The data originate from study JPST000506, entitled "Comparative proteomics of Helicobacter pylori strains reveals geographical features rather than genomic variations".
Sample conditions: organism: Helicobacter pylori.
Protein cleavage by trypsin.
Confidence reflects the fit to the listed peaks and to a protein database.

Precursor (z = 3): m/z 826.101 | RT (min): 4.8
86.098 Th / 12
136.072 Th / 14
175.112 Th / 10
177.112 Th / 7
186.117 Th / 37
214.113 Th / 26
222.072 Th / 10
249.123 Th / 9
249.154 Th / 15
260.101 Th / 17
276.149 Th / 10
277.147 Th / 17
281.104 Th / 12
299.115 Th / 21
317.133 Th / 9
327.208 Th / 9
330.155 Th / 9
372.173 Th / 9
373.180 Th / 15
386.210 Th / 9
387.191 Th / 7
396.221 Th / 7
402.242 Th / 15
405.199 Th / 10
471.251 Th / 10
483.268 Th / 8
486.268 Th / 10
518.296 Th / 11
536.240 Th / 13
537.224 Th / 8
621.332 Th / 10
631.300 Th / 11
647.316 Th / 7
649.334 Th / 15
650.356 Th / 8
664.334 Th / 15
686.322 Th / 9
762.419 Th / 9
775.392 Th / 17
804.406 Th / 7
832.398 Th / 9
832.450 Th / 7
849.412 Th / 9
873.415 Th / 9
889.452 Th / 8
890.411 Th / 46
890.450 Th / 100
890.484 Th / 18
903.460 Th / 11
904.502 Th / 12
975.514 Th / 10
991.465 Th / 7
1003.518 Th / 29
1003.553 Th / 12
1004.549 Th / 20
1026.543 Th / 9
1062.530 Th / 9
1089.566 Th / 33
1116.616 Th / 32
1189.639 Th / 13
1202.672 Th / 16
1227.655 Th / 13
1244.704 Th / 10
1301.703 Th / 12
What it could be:
1) (cam)-GVISYATNQALVINSLEELQEK | 0.40
Peak labels:
276.15 y2
775.39 y6
975.51 y8
1089.57 y9
1202.67 y10
1301.70 y11
214.11 b2
327.21 b3
991.47 b9
1062.53 b10
386.21 y3-H2O
387.19 y3-NH3
396.22 b4-H2O
186.12 a2
86.10 L/I immonium